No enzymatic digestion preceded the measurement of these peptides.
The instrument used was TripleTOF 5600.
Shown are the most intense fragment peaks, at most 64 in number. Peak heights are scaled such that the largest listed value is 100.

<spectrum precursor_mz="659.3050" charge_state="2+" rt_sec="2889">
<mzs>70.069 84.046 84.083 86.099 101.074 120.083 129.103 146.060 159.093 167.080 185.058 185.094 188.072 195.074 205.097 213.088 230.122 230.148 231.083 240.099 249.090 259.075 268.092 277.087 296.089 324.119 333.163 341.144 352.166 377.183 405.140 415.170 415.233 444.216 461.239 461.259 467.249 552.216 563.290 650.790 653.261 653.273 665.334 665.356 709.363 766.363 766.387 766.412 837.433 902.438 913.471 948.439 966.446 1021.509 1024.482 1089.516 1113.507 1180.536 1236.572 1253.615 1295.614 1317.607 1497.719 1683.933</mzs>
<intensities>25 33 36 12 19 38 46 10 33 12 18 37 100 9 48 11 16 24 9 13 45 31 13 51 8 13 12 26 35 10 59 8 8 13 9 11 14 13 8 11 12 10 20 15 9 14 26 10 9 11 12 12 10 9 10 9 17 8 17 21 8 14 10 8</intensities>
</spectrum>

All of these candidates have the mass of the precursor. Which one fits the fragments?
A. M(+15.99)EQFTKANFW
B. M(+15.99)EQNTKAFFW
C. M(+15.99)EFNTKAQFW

The peptide is M(+15.99)EQFTKANFW (A). Matched b and y fragment ions: 11 for A, 7 for B and 5 for C.

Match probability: 0.99
Fragment ions: imm(E-H2O) = 84.05; imm(F) = 120.08; imm(W) = 159.09; y1 = 205.10; b2-CH4SO = 213.09; a2 = 249.09; b2-H2O = 259.08; b2 = 277.09; b3-CH4SO = 341.14; y2 = 352.17; int(QFT) = 377.18; b3 = 405.14; int(TKAN) = 415.23; b4 = 552.22; p-NH3(2+) = 650.79; b5 = 653.26; y5 = 665.33; y6 = 766.39; b8-CH4SO = 902.44; y7 = 913.47; b8-H2O = 948.44; b8 = 966.45; y8-NH3 = 1024.48; b9 = 1113.51